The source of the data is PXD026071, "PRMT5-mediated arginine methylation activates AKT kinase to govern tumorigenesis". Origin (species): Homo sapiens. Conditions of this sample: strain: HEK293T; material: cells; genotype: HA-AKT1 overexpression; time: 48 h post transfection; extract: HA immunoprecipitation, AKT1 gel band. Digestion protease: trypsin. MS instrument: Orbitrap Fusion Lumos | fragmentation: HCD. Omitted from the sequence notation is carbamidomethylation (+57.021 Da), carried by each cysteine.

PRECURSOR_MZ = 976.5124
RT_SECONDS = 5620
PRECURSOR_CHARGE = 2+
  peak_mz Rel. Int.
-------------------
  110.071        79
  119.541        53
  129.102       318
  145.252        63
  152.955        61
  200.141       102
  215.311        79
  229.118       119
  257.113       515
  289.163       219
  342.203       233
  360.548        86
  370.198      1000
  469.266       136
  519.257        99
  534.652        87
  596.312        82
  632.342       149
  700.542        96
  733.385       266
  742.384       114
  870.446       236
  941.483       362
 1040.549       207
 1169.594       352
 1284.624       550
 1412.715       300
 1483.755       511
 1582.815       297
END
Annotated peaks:
289.163	y2 +NR
519.257	y4 +TE
632.342	y5 +L
733.385	y6 +T
870.446	y7 +H
941.483	y8 +A
1040.549	y9 +V
1169.594	y10 +E
1284.624	y11 +D
1412.715	y12 +K
1483.755	y13 +A
742.384	y13²⁺
1582.815	y14 +V
257.113	b2 +[Formyl]-EV
370.198	b3 +I
469.266	b4 +V
229.118	a2
342.203	a3
200.141	internal-AK
110.071	immonium H
Peptide matches:
1. [Formyl]-EVIVAKDEVAHTLTENR 90%
Calculated mass: 1951.0011 Da; Backbone bonds with an ion: 13 of 16; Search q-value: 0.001; Taxon: Homo sapiens; Precursor neutral mass: 1951.010 Da; Order not shown by the fragments: E1-V2, T14-E15, N16-R17